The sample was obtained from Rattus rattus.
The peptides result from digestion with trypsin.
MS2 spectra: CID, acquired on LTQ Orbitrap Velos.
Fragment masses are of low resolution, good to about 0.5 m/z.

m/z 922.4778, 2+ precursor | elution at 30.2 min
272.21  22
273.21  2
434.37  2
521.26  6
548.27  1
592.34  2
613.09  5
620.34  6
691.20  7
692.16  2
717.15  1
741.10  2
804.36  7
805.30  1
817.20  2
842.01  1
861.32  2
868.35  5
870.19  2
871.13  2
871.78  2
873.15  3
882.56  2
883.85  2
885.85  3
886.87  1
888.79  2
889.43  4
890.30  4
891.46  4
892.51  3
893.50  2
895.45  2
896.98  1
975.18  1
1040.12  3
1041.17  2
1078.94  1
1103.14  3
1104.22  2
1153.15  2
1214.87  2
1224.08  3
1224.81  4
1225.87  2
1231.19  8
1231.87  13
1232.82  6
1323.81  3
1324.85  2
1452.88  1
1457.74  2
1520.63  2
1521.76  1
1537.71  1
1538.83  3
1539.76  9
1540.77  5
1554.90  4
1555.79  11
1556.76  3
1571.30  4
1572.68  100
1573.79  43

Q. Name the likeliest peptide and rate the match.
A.
#1 (itraq8)-SEVALNGQQPEDPR (0.99)

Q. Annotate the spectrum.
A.
  272.21 y2
  521.26 b2
  613.09 y5
  620.34 b3
  691.20 b4
  692.16 b4 iso1
  804.36 b5
  805.30 b5 iso1
  890.30 a6
  1231.87 b9
  1232.82 b9 iso1
  1457.74 b11
  1555.79 b12-17
  1556.76 b12-17 iso1
  1572.68 b12
  1573.79 b12 iso1

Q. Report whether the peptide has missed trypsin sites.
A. No missed sites.

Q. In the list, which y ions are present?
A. y2 and y5.

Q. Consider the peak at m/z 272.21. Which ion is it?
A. m/z 272.21, ion y2, the last 2 residues (PR), charge 1+.